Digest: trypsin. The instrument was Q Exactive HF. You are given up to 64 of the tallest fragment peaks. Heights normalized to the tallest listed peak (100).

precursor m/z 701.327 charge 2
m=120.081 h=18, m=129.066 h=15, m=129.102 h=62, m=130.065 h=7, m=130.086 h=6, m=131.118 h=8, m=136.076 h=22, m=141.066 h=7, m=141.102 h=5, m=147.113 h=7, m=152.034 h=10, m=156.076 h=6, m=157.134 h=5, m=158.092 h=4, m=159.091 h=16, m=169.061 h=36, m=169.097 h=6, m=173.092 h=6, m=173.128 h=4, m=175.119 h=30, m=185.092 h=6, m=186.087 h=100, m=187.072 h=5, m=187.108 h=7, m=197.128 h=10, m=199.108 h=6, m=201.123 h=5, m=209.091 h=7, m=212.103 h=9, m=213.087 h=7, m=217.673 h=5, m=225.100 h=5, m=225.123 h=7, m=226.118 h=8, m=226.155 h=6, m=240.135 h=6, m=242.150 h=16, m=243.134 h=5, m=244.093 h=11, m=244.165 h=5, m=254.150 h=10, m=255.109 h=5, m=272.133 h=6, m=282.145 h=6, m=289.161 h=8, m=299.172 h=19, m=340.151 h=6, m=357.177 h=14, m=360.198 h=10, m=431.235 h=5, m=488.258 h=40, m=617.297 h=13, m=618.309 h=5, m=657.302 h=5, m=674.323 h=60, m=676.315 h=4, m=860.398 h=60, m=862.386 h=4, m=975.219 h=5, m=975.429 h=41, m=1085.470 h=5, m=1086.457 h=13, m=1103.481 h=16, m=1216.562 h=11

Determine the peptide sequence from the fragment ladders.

The precursor at m/z 701.327 with charge 2+ has a neutral mass of 1400.639 Da.

Series: y; read from: C-terminus; start: water plus a proton (19.018):
y1 175.119: +156.101 = R
y2 289.161: +114.042 = N
y3 360.198: +71.037 = A
y4 431.235: +71.037 = A
y5 488.258: +57.023 = G
y6 617.297: +129.039 = E
y7 674.323: +57.026 = G
y8 860.398: +186.075 = W
y9 975.429: +115.031 = D
y10 1103.481: +128.052 = Q
y11 1216.562: +113.081 = L/I
Last y -> MH+ (whole peptide): 185.08 = tentatively A + N, or G + Q, order unknown

Reading the b ions from the N-terminus, with a proton (1.007) as the start:
b2 186.087: +185.080 = tentatively A + N, or G + Q, order unknown
b3 299.172: +113.085 = L/I

Combined: <185.080>LQDWGEGAANR. These steps give only the mass of each gap. I and L are not distinguished.

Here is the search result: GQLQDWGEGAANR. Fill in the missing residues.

Gap 185.080 -> GQ (185.080)
Whole peptide: calculated 1400.643 Da, measured 1400.639.

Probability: 0.99
Fragment ions:
mz,ion
175.12,y1
289.16,y2
360.20,y3
431.24,y4
488.26,y5
617.30,y6
674.32,y7
860.40,y8
975.43,y9
1103.48,y10
1216.56,y11
186.09,b2
299.17,b3
272.13,y2-NH3
657.30,y7-NH3
1085.47,y10-H2O
1086.46,y10-NH3
169.06,b2-NH3
282.15,b3-NH3
158.09,a2
129.07,internal GA
187.07,internal GE
242.15,internal QL
244.09,internal QD
357.18,internal LQD
159.09,immonium W